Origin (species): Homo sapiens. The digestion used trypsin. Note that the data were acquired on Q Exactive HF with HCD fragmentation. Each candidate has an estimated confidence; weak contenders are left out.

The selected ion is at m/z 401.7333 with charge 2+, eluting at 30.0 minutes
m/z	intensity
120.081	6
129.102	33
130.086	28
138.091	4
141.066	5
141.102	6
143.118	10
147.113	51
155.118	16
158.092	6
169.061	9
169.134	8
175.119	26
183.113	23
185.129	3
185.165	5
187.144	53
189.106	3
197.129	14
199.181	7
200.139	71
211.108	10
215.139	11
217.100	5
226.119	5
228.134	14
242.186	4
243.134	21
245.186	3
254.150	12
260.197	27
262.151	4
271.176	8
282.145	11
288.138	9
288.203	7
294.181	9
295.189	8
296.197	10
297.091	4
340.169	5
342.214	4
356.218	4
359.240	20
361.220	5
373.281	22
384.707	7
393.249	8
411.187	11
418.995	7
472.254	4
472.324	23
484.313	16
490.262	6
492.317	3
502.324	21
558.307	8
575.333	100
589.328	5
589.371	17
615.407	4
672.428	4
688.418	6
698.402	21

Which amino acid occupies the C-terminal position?
Residue: arginine (R).

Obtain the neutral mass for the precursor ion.
Using (m/z − 1.00728) × 2, the mass is 801.452 Da.

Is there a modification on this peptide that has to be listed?
No reportable modification.

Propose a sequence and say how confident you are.
NLCLALR
Posterior probability: 99%

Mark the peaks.
y1-NH3 158.092 | y1 175.119 | a2 200.139 | b2-NH3 211.108 | b2 228.134 | y2-NH3 271.176 | CLA internal 288.138 | y2 288.203 | y3-NH3 342.214 | y3 359.240 | y4 472.324 | y5-NH3 558.307 | y5 575.333 | y6 688.418

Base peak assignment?
What appears at m/z 575.333 is y5, namely the last 5 residues (CLALR), charge 1+.